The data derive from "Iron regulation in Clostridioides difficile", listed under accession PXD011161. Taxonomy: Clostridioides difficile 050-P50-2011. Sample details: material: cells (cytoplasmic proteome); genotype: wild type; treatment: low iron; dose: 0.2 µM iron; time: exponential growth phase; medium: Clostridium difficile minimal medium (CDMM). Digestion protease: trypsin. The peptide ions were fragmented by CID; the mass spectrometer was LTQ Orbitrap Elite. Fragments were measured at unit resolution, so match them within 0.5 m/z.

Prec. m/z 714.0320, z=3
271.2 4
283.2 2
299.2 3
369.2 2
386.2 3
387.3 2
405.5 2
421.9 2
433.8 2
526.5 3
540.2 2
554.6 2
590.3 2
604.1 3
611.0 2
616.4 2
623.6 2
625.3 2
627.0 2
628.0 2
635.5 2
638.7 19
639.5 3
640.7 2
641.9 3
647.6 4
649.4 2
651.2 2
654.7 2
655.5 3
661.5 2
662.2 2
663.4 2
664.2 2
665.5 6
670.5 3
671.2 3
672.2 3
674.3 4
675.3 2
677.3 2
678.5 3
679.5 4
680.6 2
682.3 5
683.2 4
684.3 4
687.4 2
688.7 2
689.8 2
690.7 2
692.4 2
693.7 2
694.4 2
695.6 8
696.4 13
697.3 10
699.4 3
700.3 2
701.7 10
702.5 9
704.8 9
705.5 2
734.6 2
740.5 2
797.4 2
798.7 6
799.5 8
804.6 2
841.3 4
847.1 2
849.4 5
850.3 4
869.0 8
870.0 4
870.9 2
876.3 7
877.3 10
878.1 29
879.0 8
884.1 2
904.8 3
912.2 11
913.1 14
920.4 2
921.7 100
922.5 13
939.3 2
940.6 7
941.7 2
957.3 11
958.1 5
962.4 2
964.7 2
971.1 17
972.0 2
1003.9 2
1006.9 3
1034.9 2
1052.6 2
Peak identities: {"y17^2": 878.1, "y18^2": 921.7, "y19^2": 971.1, "b4": 299.2, "b5": 386.2, "b9": 672.2, "b19^2": 877.3, "y17-H2O^2": 869.0}
Plausible peptides:
#1 AGAVSGTGATDSIAN[+0.9840]TTFEIKK - highly likely, 85%
Elemental formula: C91H150N24O35
Precursor mass error: +2.2 ppm
Matched intensity: 33%